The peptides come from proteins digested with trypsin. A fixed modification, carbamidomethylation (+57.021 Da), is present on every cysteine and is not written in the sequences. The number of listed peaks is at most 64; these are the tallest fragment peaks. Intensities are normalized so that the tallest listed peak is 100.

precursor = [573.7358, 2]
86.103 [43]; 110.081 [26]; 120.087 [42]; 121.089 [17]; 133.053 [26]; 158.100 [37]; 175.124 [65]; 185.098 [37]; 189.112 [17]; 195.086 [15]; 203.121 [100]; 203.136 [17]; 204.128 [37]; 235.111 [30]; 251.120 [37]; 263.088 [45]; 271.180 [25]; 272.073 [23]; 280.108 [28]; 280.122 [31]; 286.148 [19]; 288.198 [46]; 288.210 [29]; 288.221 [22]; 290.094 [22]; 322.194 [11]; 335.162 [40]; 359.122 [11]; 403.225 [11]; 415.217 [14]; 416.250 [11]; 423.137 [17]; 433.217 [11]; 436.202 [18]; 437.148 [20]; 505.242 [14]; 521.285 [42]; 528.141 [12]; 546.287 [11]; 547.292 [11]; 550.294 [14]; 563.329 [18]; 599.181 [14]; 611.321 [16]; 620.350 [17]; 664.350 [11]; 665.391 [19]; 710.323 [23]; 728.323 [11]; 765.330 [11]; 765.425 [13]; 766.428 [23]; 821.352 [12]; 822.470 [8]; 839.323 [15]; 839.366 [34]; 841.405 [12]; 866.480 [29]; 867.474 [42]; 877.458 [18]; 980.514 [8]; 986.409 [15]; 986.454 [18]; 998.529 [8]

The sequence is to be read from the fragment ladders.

Precursor neutral mass is 1145.457 Da (m/z 573.7358, charge state 2+).

y series read C-terminus first; origin at water plus a proton (19.018):
y1 175.124: +156.106 = R
y2 288.198: +113.074 = L/I
y3 403.225: +115.027 = D
y4 550.294: +147.069 = F
y5 710.323: +160.029 = C(+57.02)
y6 839.366: +129.043 = E
y7 986.454: +147.088 = F
From the final y ion to the full peptide (MH+): 160.01 = C(+57.02)

Sequence matched: CFECFDLR (theoretical mass 1145.463 Da). The steps do not tell L from I, so the letters chosen there are not shown by the ladders.

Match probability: 0.99
Assigned peaks: 175.124 -> y1, 288.198 -> y2, 839.366 -> y6, 280.108 -> a2, 271.180 -> y2-NH3, 710.323 -> y5, 290.094 -> b2-H2O, 437.148 -> b3, 986.454 -> y7, 423.137 -> int. CFD, 550.294 -> y4, 821.352 -> y6-H2O, 403.225 -> y3